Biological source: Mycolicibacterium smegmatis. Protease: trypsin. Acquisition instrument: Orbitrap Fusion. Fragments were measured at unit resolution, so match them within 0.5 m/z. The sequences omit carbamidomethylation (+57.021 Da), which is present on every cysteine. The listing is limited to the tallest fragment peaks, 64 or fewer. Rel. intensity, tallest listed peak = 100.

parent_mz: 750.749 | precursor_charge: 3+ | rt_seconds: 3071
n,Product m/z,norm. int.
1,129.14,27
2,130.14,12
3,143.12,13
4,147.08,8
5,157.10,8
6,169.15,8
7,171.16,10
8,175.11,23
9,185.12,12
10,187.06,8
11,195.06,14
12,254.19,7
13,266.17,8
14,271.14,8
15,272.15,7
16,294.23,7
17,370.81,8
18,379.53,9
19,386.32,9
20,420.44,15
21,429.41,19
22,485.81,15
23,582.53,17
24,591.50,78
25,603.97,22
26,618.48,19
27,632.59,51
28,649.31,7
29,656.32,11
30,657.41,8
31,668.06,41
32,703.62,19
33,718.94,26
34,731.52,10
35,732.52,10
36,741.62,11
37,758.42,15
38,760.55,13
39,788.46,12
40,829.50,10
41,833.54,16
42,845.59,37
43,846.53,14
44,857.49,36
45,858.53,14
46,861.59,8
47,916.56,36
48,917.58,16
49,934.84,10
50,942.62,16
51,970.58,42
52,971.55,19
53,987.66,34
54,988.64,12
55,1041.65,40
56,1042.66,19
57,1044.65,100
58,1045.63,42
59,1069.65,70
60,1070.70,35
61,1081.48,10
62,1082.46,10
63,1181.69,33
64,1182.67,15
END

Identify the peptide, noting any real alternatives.
GRLSGGETVLVHGAAGGIGSSVLR
Assignment confidence: 0.99

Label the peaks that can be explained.
ion	m/z
y1-H2O	157.10
y1	175.11
b8-H2O++	370.81
a4	386.32
b9++	429.41
b10++	485.81
y13-H2O++	582.53
y13++	591.50
b12++	603.97
y6	618.48
b13++	632.59
b14++	668.06
b15++	703.62
y7	731.52
b8	758.42
b17++	760.55
y8	788.46
a9	829.50
y9 or b19++	845.59
b9	857.49
b9 iso1	858.53
y10	916.56
y10 iso1	917.58
a10	942.62
b10	970.58
b10 iso1	971.55
y11	987.66
y11 iso1	988.64
a11	1041.65
y12	1044.65
y12 iso1	1045.63
b11	1069.65
b11 iso1	1070.70
y13	1181.69
y13 iso1	1182.67

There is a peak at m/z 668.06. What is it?
That's b14++ at m/z 668.06, in other words the first 14 residues (GRLSGGETVLVHGA), charge 2+.

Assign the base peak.
mz=1044.65; ion=y12; description=the last 12 residues (GAAGGIGSSVLR), charge 1+

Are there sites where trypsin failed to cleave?
1, located after R2.